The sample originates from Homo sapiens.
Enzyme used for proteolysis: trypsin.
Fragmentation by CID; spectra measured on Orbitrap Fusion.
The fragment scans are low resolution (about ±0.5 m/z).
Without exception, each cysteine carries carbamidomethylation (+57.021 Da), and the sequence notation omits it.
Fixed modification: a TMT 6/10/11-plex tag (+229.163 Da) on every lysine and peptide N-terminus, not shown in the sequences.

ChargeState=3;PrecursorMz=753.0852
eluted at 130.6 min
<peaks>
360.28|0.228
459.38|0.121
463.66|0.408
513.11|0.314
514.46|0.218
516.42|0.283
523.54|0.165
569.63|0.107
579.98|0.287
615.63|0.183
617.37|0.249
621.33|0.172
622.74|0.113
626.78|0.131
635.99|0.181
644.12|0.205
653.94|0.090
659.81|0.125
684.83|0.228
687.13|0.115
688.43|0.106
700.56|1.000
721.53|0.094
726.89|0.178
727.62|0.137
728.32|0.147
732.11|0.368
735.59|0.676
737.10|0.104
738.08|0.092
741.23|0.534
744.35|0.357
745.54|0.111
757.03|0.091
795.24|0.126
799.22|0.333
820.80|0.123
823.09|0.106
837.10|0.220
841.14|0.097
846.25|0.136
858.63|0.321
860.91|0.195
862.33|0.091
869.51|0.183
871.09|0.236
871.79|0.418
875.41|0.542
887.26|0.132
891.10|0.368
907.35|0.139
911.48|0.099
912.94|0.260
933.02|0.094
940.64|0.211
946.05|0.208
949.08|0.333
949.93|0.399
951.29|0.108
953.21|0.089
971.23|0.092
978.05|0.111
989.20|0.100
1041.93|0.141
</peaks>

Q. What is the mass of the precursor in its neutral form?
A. (m/z − 1.00728) × 3 = 2256.234 Da.

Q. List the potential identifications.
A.
- SELEAQTGLQILQTGVGQR, almost certain

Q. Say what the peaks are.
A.
b11²⁺	700.56
b14²⁺	871.79
b16²⁺	949.93
b15-H2O²⁺	891.10
y8	858.63
b9²⁺	579.98
y5	516.42
y6	617.37
y3	360.28
b10²⁺	644.12
b6-H2O	869.51
y4	459.38
b17²⁺	978.05
b4	688.43
y18²⁺	971.23
b12²⁺	757.03

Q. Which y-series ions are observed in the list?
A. y3, y4, y5, y6, y8 and y18.